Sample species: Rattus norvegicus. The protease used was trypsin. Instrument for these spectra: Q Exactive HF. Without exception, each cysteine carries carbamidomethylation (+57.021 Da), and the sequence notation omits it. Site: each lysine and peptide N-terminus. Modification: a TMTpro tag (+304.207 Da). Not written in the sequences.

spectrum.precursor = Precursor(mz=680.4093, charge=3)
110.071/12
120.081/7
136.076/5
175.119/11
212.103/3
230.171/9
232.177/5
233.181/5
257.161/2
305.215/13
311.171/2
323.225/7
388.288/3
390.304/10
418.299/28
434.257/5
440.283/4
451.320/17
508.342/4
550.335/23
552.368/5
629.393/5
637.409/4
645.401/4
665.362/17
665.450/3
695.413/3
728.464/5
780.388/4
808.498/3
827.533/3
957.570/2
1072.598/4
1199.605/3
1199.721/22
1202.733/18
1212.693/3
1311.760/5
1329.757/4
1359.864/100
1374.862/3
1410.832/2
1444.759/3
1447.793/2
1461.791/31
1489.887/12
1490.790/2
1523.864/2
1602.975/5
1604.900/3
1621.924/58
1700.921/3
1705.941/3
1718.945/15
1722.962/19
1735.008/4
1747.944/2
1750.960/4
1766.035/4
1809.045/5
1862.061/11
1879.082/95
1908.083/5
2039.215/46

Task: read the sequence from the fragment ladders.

The 3+ precursor at m/z 680.4093 corresponds to a neutral mass of 2038.206 Da.

The y series goes from the C-terminus, and its starting value is water plus a proton (19.018):
y1 175.119: +156.101 = R
y ion 550.335: +375.216 = an open gap
y ion 665.362: +115.027 = D
y ion 780.388: +115.026 = D
y ion 1212.693: +432.305 = K(+304.21)
y ion 1311.760: +99.067 = V
y ion 1410.832: +99.072 = V
y ion 1621.924: +211.092 = possibly N + P
MH+ minus the last y ion: 417.29 = L/I with the terminal +304.21

b series | from N-terminus | start H+ (1.007):
b1 418.299: +417.292 = L/I with the terminal +304.21
b3 629.393: +211.094 = possibly N + P
b4 728.464: +99.071 = V
b5 827.533: +99.069 = V
b7 1374.862: +547.329 = possibly D + K(+304.21)
b8 1489.887: +115.025 = D
b9 1602.975: +113.088 = L/I
b10 1766.035: +163.060 = Y
Delta (MH+ - H2O - last b): 255.17 = possibly R + V

From b 1766.035, y 175.119 and the neutral mass: 99.07 = V

So far the sequence reads L{211.094}VVKDDLYVR, with masses in place of the unread parts. Any L could be I.

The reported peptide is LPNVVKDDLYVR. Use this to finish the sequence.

Gap 211.094 -> PN (211.096)
The peptide's calculated mass is 2038.207 Da.

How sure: confident
Fragment annotation: immonium Y = 136.076, y1 = 175.119, y2-NH3 = 257.161, intact tag = 305.215, PNV internal = 311.171, a1 = 390.304, b1 = 418.299, y4 = 550.335, b3 = 629.393, y5 = 665.362, b4 = 728.464, y6 = 780.388, b5 = 827.533, PNVVKD internal = 957.570, y7 = 1212.693, y8 = 1311.760, b7 = 1374.862, y9 = 1410.832, b8 = 1489.887, b9 = 1602.975, y11-NH3 = 1604.900, y11 = 1621.924, b10 = 1766.035, p = 2039.215